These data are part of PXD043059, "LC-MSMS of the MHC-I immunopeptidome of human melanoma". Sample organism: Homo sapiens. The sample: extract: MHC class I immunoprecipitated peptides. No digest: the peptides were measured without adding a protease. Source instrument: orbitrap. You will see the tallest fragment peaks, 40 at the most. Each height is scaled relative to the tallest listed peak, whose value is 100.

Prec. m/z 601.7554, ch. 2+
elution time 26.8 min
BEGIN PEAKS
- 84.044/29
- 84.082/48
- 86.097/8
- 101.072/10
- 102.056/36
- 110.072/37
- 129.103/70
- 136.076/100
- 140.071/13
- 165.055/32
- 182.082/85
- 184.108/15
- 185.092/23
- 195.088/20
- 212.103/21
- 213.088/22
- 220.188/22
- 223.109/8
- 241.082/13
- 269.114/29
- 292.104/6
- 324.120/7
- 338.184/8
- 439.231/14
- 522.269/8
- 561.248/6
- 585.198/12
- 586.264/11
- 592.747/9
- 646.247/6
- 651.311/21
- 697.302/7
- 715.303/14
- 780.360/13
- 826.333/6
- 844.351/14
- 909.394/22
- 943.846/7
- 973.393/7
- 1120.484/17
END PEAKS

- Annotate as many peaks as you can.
  182.082 [y1+]; 338.184 [y2+]; 439.231 [y3+]; 586.264 [y4+]; 715.303 [y5+]; 844.351 [y6+]; 973.393 [y7+]; 522.269 [y4-CH4SO+]; 651.311 [y5-CH4SO+]; 697.302 [y5-H2O+]; 826.333 [y6-H2O+]; 909.394 [y7-CH4SO+]; 212.103 [b2-H2O+]; 213.088 [b2-NH3+]; 101.072 [a1+]; 592.747 [precursor-H2O++]; 84.044 [Imm-E-H2O]; 102.056 [Imm-E]; 136.076 [Imm-Y]

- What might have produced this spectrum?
  QTEEEM[Oxidation]TRY
Certainty: 0.99
Alternative assignments: nothing close

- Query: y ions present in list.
  y1, y2, y3, y4, y5, y6 and y7.